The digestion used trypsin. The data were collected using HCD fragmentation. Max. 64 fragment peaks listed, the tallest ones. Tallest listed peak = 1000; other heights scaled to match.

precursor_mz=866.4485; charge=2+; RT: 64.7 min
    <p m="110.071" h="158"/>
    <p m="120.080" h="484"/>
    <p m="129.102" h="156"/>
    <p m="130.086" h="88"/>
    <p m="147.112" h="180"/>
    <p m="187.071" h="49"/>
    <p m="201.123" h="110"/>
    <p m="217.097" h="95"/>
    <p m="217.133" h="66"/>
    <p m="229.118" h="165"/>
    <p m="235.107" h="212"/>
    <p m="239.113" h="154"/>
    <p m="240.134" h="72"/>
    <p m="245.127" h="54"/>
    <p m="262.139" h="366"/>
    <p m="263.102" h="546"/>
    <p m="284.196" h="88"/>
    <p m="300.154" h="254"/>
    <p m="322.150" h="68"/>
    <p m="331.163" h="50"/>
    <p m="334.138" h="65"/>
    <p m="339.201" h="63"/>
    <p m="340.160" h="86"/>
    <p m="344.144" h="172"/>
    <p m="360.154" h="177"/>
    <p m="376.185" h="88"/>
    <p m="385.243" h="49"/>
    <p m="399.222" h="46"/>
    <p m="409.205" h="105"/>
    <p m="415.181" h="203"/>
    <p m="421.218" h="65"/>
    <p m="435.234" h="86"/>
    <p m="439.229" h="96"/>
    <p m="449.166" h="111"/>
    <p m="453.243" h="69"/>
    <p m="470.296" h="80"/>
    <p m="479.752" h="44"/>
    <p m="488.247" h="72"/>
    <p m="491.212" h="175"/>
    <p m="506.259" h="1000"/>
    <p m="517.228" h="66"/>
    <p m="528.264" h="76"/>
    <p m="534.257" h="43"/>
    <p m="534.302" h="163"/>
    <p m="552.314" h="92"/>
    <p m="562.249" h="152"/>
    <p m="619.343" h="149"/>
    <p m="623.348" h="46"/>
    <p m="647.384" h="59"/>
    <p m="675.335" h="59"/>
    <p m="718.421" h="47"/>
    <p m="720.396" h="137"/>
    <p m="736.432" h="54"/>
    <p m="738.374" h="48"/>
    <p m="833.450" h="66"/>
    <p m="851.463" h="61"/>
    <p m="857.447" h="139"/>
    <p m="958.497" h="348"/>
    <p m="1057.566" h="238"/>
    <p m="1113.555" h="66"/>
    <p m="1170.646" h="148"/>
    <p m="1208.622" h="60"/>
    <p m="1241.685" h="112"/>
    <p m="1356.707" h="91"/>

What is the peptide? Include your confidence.
FN(+0.98)LDALVTHTLPFDK
Match confidence: high, 99%
Runners-up: -

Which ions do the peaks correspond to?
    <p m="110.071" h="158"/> [imm. H]
    <p m="120.080" h="484"/> [imm. F]
    <p m="129.102" h="156"/> [y1-H2O]
    <p m="130.086" h="88"/> [y1-NH3]
    <p m="147.112" h="180"/> [y1]
    <p m="187.071" h="49"/> [DA internal]
    <p m="201.123" h="110"/> [VT internal]
    <p m="217.097" h="95"/> [?]
    <p m="217.133" h="66"/> [PF-CO internal]
    <p m="229.118" h="165"/> [N(+0.98)L internal]
    <p m="235.107" h="212"/> [a2]
    <p m="239.113" h="154"/> [TH internal]
    <p m="240.134" h="72"/> [?]
    <p m="245.127" h="54"/> [PF internal]
    <p m="262.139" h="366"/> [y2]
    <p m="263.102" h="546"/> [b2]
    <p m="284.196" h="88"/> [ALV internal]
    <p m="300.154" h="254"/> [LDA internal]
    <p m="322.150" h="68"/> [THT-H2O internal]
    <p m="331.163" h="50"/> [?]
    <p m="334.138" h="65"/> [?]
    <p m="339.201" h="63"/> [?]
    <p m="340.160" h="86"/> [THT internal]
    <p m="344.144" h="172"/> [N(+0.98)LD internal]
    <p m="360.154" h="177"/> [PFD internal]
    <p m="376.185" h="88"/> [b3]
    <p m="385.243" h="49"/> [ALVT internal]
    <p m="399.222" h="46"/> [DALV internal]
    <p m="409.205" h="105"/> [y3]
    <p m="415.181" h="203"/> [N(+0.98)LDA internal]
    <p m="421.218" h="65"/> [?]
    <p m="435.234" h="86"/> [?]
    <p m="439.229" h="96"/> [VTHT internal]
    <p m="449.166" h="111"/> [?]
    <p m="453.243" h="69"/> [THTL internal]
    <p m="470.296" h="80"/> [?]
    <p m="479.752" h="44"/> [y8++]
    <p m="488.247" h="72"/> [y4-H2O]
    <p m="491.212" h="175"/> [b4]
    <p m="506.259" h="1000"/> [y4]
    <p m="517.228" h="66"/> [?]
    <p m="528.264" h="76"/> [?]
    <p m="534.257" h="43"/> [a5]
    <p m="534.302" h="163"/> [?]
    <p m="552.314" h="92"/> [?]
    <p m="562.249" h="152"/> [b5]
    <p m="619.343" h="149"/> [y5]
    <p m="623.348" h="46"/> [?]
    <p m="647.384" h="59"/> [?]
    <p m="675.335" h="59"/> [b6]
    <p m="718.421" h="47"/> [?]
    <p m="720.396" h="137"/> [y6]
    <p m="736.432" h="54"/> [?]
    <p m="738.374" h="48"/> [?]
    <p m="833.450" h="66"/> [?]
    <p m="851.463" h="61"/> [?]
    <p m="857.447" h="139"/> [y7]
    <p m="958.497" h="348"/> [y8]
    <p m="1057.566" h="238"/> [y9]
    <p m="1113.555" h="66"/> [b10]
    <p m="1170.646" h="148"/> [y10]
    <p m="1208.622" h="60"/> [b11-H2O]
    <p m="1241.685" h="112"/> [y11]
    <p m="1356.707" h="91"/> [y12]

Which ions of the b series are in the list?
b2, b3, b4, b5, b6 and b10.

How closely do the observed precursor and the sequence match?
Expected m/z 866.4512; deviation -3.2 ppm.